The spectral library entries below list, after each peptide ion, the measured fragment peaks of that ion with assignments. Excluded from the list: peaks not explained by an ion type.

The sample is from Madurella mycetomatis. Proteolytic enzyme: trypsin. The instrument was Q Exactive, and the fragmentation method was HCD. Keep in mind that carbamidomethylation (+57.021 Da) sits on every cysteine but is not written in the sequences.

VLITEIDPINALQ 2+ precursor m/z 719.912
147.077	999	y1
185.165	738	a2
213.159	794	b2
260.161	290	y2
299.169	183	internal INA
325.188	460	internal PIN
326.172	173	internal IDP
326.245	143	b3
344.182	273	internal ITE
396.223	574	internal PINA
427.291	189	b4
440.215	156	internal DPIN
459.209	253	internal TEID
509.312	154	internal PINAL
556.335	212	b5
784.441	215	b7
ID confidence: confident

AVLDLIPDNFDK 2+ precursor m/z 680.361
143.118	524	a2
147.112	123	y1
171.113	403	b2
262.139	109	y2
327.131	247	internal PDN
328.187	123	internal VLD
342.202	124	internal LDL
399.226	124	b4
409.207	89	y3
474.195	113	internal PDNF
506.221	101	y4-NH3
523.250	289	y4
589.226	243	internal PDNFD
638.285	141	y5
717.328	96	y6-H2O
735.330	999	y6
ID confidence: confident

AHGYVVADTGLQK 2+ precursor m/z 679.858
143.118	53	internal VA-CO
147.113	91	y1
159.077	49	internal TG
171.113	75	internal VA
181.109	282	a2
193.097	49	internal GY-CO
195.088	121	internal HG
209.104	999	b2
221.092	63	internal GY
248.114	68	b3-H2O
257.160	199	y2-H2O
258.144	383	y2-NH3
266.124	592	b3
275.171	143	y2
320.161	160	internal GYV
358.149	55	internal HGY
388.253	81	y3
401.193	124	a4
419.227	67	internal GYVV
429.188	126	b4
445.277	158	y4
500.262	79	a5
528.260	214	b5
529.291	73	y5-NH3
546.324	179	y5
627.326	90	b6
644.334	76	y12^2
661.353	140	y6
732.385	143	y7
831.460	134	y8
953.445	71	b10-H2O
1150.619	167	y11
ID confidence: confident

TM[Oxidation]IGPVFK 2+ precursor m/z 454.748
147.112	693	y1
185.092	290	b2-CH4SO
249.090	532	b2
254.149	656	internal GPV
268.165	169	internal IGP
276.170	234	y2-H2O
294.181	999	y2
367.234	124	internal IGPV
401.217	213	internal GPVF
490.301	374	y4
547.324	875	y5
551.318	201	b6-CH4SO
660.405	563	y6
ID confidence: confident